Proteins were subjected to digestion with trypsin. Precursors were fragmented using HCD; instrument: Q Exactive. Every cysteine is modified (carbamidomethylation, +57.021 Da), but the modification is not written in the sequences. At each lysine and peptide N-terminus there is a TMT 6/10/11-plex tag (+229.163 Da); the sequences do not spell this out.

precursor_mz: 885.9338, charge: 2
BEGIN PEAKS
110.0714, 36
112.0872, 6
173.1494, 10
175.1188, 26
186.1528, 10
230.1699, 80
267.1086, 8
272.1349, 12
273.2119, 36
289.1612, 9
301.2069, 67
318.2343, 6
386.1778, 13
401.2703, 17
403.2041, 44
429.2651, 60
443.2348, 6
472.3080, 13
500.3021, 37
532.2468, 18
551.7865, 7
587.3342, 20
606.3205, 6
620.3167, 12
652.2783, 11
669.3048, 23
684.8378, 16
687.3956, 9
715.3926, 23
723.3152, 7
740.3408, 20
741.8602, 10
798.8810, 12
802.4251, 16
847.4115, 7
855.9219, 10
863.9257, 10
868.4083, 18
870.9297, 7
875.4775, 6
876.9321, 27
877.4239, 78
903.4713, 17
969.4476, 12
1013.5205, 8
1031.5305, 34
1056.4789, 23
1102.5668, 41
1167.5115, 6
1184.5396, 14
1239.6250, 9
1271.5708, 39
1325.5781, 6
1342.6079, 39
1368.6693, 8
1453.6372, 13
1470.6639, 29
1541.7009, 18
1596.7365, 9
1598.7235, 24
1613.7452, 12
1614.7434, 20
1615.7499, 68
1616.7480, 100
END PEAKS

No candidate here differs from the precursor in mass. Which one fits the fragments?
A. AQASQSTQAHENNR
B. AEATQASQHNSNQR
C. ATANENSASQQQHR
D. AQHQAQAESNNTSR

A, namely AQASQSTQAHENNR.

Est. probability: 99%
Assigned peaks: 230.1699 tag ion | 877.4239 precursor-NH3++ | 301.2069 b1+ | 429.2651 b2+ | 403.2041 y3+ | 1102.5668 b9+ | 1342.6079 y12+ | 1271.5708 y11+ | 500.3021 b3+ | 110.0714 H immonium | 273.2119 a1+ | 1031.5305 b8+ | 1470.6639 y13+ | 876.9321 precursor-H2O++ | 175.1188 y1+ | 715.3926 b5+ | 669.3048 y5+ | 1056.4789 y9+ | 740.3408 y6+ | 587.3342 b4+ | 868.4083 y7+ | 532.2468 y4+ | 401.2703 a2+ | 903.4713 b7+ | 802.4251 b6+ | 684.8378 b11++ | 1184.5396 y10+ | 472.3080 a3+ | 386.1778 y3-NH3+ | 1453.6372 y13-NH3+ | 798.8810 b13++ | 969.4476 y8+ | 620.3167 b10++ | 272.1349 y2-NH3+ | 652.2783 y5-NH3+ | 741.8602 b12++ | 289.1612 y2+ | 1239.6250 b10+ | 687.3956 a5+ | 267.1086 int(HE) | 1368.6693 b11+ | 1013.5205 b8-H2O+ | 723.3152 y6-NH3+ | 1167.5115 y10-NH3+ | 875.4775 a7+ | 112.0872 R-NH3 immonium | 1325.5781 y12-NH3+